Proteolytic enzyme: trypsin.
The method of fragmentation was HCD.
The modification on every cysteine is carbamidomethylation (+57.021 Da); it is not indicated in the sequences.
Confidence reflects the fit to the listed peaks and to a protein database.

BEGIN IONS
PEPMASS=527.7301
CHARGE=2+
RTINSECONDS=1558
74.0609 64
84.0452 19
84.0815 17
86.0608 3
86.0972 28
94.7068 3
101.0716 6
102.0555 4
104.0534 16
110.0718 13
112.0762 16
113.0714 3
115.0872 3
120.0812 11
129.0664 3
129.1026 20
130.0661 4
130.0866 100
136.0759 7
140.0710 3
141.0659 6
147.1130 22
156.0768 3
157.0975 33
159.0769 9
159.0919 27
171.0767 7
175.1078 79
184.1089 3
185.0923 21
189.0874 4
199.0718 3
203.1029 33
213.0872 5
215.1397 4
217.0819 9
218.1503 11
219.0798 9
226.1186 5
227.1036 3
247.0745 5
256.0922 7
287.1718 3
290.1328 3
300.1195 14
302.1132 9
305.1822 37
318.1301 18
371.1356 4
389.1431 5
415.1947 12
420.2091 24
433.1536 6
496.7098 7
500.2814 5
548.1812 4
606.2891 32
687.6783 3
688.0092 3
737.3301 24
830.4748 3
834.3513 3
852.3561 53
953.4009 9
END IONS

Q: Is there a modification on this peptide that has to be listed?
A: No, nothing to report.

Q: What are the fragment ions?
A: {"a1": 74.0609, "imm. K-NH3": 84.0815, "imm. M": 104.0534, "y1-H2O": 129.1026, "y1-NH3": 130.0866, "int SA-H2O": 141.0659, "y1": 147.1130, "int SA": 159.0769, "imm. W": 159.0919, "a2": 175.1078, "b2-H2O": 185.0923, "int TD-CO": 189.0874, "int TD-H2O": 199.0718, "b2": 203.1029, "int TD": 217.0819, "y2": 218.1503, "int DM-CO": 219.0798, "int DM": 247.0745, "y3-H2O": 287.1718, "a3": 290.1328, "b3-H2O": 300.1195, "int WD": 302.1132, "y3": 305.1822, "b3": 318.1301, "int WDS-H2O": 371.1356, "int WDS": 389.1431, "y4": 420.2091, "int DMW": 433.1536, "int DMWD": 548.1812, "y5": 606.2891, "y6": 737.3301, "y7-H2O": 834.3513, "y7": 852.3561, "y8": 953.4009}

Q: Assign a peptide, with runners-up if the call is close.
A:
* TTDMWDSAK | confident